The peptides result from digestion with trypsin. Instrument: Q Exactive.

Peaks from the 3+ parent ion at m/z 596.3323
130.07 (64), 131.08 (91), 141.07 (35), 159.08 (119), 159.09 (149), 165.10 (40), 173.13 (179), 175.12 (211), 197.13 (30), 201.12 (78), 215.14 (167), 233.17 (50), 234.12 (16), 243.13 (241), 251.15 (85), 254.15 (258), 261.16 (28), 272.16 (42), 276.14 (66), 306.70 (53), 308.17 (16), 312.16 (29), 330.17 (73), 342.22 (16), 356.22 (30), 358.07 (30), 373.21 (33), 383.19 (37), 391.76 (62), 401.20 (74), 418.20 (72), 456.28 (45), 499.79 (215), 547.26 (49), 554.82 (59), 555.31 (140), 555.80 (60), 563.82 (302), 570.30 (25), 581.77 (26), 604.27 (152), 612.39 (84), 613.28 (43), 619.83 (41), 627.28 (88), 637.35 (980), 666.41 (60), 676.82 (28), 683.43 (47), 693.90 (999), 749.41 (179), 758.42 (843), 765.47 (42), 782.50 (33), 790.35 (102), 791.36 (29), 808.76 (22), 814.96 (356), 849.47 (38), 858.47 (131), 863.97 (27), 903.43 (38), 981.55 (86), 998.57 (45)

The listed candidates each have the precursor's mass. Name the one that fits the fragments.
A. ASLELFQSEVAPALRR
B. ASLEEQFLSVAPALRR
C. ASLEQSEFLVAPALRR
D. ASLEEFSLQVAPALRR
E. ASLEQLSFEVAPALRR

Pick A, ASLELFQSEVAPALRR.

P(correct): 0.99
Ions assigned: a2 131.08, b2-18 141.07, b2 159.08, SL-28 internal 173.13, y1 175.12, SL internal 201.12, LE-28 internal 215.14, LF-28 internal 233.17, LE internal 243.13, b3-18 254.15, LF internal 261.16, b3 272.16, FQ internal 276.14, y5(2+) 306.70, SLE-18 internal 312.16, SLE internal 330.17, y6(2+) 342.22, LEL internal 356.22, a4 373.21, b4-18 383.19, y7(2+) 391.76, b4 401.20, y8(2+) 456.28, y9(2+) 499.79, y10-18(2+) 554.82, y10-17(2+) 555.31, y10(2+) 563.82, y5 612.39, y11(2+) 637.35, y6-17 666.41, y6 683.43, y12(2+) 693.90, y13-18(2+) 749.41, y13(2+) 758.42, y7-17 765.47, y7 782.50, y14(2+) 814.96, y15-18(2+) 849.47, y15(2+) 858.47, y9-17 981.55, y9 998.57